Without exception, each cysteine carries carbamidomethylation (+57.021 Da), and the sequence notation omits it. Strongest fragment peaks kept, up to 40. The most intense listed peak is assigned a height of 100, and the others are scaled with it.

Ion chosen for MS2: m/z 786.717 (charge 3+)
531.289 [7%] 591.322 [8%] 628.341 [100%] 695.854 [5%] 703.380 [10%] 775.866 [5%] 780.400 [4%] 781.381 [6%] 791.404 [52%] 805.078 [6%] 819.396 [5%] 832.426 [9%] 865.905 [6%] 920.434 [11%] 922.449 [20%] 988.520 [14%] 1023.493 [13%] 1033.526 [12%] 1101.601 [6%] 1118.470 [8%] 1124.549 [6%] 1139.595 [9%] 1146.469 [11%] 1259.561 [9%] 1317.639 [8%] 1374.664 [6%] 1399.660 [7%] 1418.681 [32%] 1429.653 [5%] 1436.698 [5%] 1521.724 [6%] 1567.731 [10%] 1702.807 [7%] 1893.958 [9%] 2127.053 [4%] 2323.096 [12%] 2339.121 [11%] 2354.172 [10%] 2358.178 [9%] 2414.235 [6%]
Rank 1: KDLYAN(deam)N(deam)VLSGGTTMYPGIADR, probability 85%
Modifications: deamidation on N6 and deamidation on N7
Observed mass: 2357.129 Da
Peak assignments: y5 531.289, y6 628.341, y7 791.404, y8 922.449, y9 1023.493, y10 1124.549, b5 591.322, b8 920.434, b9 1033.526, b14 1436.698, b15 1567.731, b16^2 865.905, b13-H2O 1317.639, b14-H2O 1418.681, b15-NH3^2 775.866

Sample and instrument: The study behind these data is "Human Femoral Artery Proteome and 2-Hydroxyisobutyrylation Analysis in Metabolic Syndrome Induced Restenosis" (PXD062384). The material is from Homo sapiens. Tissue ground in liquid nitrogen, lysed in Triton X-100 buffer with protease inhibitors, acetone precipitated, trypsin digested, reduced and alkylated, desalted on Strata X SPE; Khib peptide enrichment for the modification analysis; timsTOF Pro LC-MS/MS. Cleaved with trypsin. Recorded on timsTOF Pro. These are deconvoluted peaks, so an ion of higher charge, the precursor included, can appear at its 1+ m/z.